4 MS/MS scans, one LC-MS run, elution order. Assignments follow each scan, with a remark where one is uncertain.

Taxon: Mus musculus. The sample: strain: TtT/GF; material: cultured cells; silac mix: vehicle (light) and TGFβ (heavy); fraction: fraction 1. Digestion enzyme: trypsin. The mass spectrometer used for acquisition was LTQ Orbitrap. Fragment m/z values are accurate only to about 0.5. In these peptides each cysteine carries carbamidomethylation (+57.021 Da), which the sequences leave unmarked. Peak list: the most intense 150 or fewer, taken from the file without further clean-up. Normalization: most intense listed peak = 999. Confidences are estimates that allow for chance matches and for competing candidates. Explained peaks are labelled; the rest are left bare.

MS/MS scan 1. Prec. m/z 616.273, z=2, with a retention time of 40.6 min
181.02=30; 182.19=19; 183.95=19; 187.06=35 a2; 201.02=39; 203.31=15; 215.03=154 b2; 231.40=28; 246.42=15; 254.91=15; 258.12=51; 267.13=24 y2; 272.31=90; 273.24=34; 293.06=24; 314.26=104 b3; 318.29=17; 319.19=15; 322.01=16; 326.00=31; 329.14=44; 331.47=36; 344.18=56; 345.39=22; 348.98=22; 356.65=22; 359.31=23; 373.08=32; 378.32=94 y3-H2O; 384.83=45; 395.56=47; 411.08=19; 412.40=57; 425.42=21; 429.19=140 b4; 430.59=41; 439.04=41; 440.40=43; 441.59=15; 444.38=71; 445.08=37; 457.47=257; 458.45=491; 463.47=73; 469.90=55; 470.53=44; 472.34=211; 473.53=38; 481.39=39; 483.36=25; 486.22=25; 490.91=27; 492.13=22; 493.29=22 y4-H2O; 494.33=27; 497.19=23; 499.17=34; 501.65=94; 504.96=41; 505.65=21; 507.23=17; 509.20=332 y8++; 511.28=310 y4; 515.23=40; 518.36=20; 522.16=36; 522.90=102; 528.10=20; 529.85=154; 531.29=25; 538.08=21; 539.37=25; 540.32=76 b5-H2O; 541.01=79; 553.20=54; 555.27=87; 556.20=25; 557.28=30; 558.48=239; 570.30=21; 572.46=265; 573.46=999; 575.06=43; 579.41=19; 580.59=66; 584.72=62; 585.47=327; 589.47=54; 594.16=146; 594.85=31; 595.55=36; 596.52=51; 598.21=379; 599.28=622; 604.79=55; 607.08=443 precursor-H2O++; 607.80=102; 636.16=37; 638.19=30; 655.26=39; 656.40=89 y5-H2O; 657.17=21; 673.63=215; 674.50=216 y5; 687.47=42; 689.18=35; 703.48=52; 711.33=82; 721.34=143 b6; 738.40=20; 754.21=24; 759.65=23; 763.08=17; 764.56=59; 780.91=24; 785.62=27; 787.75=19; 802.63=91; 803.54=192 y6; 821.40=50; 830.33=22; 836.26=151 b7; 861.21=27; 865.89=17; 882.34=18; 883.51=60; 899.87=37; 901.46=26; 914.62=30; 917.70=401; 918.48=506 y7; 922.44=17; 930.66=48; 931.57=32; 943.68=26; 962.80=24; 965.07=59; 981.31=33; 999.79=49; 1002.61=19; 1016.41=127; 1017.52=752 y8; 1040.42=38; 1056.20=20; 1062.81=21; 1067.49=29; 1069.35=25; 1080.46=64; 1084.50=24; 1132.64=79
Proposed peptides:
1. VDVDEYDENK[Label:13C(6)]	confident, 99%
Measured neutral mass: 1230.531 Da

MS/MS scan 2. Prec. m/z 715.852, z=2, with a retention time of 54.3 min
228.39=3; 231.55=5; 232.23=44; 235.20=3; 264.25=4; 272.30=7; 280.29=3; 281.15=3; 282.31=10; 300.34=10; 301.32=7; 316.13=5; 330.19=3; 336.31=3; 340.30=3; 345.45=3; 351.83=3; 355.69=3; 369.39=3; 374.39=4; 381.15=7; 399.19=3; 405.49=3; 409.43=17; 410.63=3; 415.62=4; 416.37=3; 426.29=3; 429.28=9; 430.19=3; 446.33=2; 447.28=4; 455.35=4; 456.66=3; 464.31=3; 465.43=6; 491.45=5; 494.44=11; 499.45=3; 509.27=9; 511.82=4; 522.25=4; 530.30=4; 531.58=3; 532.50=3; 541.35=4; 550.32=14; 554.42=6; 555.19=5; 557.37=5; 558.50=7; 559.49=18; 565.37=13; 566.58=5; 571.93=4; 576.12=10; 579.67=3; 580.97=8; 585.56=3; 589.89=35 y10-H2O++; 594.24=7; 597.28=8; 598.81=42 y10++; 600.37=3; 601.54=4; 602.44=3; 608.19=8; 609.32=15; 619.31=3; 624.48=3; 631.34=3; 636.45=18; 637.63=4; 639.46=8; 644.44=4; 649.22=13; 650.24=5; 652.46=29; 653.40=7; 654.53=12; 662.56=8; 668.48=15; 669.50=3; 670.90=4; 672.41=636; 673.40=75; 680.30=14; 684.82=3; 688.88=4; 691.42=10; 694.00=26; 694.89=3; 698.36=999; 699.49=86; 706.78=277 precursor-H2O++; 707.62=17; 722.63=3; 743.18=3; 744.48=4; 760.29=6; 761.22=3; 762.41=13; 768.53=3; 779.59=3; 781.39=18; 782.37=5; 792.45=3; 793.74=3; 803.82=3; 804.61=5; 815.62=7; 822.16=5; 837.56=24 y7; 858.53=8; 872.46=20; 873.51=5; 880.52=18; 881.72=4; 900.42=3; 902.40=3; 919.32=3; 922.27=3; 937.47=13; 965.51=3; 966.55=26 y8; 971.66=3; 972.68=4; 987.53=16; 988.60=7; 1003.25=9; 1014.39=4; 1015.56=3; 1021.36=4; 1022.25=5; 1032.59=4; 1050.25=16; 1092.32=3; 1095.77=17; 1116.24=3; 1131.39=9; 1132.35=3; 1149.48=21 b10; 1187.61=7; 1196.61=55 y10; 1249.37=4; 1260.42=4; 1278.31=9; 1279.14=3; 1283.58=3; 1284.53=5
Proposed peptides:
1. AYTEEDLDLVEK[Label:13C(6)]	confident, 99%
Measured neutral mass: 1429.689 Da

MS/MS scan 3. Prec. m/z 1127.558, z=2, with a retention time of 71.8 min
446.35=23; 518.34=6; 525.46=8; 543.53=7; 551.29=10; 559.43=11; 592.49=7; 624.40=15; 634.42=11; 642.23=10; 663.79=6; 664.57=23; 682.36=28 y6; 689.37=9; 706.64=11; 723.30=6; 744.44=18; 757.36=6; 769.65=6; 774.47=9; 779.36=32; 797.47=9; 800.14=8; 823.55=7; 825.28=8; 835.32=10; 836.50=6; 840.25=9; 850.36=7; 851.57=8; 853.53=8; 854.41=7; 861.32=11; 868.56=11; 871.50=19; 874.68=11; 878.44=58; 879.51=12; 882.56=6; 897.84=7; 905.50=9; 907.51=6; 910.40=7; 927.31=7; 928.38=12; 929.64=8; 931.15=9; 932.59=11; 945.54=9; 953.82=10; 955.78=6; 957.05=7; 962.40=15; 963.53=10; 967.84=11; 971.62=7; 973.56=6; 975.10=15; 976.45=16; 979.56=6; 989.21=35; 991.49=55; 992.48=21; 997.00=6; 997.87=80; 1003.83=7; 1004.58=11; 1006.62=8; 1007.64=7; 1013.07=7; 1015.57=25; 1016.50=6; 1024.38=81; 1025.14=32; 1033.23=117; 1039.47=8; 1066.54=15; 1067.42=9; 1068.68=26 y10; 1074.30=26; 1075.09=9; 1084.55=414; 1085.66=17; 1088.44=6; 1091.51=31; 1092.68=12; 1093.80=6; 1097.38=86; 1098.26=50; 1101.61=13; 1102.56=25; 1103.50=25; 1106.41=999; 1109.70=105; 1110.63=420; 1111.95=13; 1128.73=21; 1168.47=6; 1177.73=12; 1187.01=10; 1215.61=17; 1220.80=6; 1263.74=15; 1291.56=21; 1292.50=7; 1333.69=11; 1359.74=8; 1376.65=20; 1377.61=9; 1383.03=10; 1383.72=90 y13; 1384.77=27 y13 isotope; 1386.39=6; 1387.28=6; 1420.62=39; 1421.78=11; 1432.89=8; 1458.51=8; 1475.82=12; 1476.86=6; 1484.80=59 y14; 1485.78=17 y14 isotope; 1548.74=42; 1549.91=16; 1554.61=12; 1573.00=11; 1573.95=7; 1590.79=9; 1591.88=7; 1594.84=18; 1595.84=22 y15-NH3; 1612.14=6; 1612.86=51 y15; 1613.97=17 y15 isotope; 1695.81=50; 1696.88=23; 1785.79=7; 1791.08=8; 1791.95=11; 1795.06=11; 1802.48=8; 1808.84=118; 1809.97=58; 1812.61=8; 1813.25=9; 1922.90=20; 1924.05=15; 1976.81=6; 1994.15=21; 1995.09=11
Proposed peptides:
1. NDVITVQTPAFAESVTEGDVR[Label:13C(6)]	likely, 80%
Measured neutral mass: 2253.101 Da

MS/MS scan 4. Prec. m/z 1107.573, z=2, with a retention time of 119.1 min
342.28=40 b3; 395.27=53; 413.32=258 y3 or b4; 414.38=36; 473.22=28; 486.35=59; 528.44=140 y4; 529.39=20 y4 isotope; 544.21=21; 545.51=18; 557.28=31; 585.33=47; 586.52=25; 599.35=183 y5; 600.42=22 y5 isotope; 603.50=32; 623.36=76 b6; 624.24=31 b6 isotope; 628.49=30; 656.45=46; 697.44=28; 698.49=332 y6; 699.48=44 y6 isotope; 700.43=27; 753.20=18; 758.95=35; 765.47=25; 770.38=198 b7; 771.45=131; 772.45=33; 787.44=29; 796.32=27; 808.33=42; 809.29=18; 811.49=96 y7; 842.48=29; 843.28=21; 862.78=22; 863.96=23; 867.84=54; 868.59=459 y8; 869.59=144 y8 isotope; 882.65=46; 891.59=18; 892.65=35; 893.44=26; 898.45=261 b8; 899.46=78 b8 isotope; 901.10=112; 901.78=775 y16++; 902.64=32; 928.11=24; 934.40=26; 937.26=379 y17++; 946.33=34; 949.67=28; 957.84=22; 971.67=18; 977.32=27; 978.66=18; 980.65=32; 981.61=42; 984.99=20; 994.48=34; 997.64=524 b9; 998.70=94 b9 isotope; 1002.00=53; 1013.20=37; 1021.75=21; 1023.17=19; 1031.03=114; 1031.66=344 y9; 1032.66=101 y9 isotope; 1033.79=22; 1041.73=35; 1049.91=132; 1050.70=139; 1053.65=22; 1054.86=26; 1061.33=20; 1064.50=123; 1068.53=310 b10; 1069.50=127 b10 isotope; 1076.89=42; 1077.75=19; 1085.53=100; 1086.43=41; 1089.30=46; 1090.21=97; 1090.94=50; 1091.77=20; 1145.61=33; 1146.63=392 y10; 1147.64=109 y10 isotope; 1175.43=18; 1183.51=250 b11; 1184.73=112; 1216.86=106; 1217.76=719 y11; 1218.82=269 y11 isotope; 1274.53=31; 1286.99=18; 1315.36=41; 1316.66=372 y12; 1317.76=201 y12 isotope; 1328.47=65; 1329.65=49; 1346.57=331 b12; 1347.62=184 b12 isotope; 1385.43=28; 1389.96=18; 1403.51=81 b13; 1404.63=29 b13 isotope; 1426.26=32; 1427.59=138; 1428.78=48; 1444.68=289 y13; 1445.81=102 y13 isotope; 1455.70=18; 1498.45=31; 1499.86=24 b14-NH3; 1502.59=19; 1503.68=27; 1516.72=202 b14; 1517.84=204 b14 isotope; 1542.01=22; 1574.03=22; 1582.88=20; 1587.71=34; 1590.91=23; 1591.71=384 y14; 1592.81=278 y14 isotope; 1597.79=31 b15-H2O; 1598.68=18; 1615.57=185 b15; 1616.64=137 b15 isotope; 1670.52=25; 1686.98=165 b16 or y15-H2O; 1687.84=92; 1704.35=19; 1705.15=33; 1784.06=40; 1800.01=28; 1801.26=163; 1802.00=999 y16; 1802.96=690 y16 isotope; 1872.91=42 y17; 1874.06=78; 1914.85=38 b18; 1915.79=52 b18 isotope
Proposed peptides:
1. DPEAPIFQVADYGIVADLFK[Label:13C(6)]	confident, 99%
Measured neutral mass: 2213.131 Da